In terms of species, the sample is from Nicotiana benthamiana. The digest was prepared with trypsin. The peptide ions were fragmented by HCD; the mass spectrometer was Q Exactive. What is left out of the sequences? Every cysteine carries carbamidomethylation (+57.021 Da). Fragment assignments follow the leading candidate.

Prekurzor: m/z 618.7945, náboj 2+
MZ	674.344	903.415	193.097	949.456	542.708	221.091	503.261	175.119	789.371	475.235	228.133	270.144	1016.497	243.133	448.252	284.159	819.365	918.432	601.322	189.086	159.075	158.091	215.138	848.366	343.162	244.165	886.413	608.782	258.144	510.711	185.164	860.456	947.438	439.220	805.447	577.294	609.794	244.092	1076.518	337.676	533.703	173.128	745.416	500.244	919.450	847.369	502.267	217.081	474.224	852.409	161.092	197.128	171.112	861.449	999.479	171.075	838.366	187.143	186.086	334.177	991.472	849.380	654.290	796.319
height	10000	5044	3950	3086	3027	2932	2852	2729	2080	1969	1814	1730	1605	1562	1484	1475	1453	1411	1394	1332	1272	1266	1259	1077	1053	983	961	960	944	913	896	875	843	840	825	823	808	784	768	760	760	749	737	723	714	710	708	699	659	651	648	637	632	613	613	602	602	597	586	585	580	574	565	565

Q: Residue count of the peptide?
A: Length: 11 residues.

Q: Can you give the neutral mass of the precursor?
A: Neutral mass: 1235.574 Da; formula: (m/z − 1.00728) × 2.

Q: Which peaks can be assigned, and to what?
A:
mz,ion
674.344,y6
903.415,y8
193.097,a2
221.091,b2
175.119,y1
789.371,y7
228.133,internal LN
1016.497,y9
448.252,y4
158.091,y1-NH3
343.162,internal LND
577.294,y5
609.794,p-H2O^2
337.676,y6^2
500.244,y9-NH3^2
999.479,y9-NH3
334.177,b3

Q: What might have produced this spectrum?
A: GYLNDPEATTR, high

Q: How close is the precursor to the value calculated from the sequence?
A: The deviation from the calculated m/z of 618.7964 is -3.1 ppm.

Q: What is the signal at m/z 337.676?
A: The peak at m/z 337.676 comes from y6^2, that is, the last 6 residues (PEATTR), charge 2+.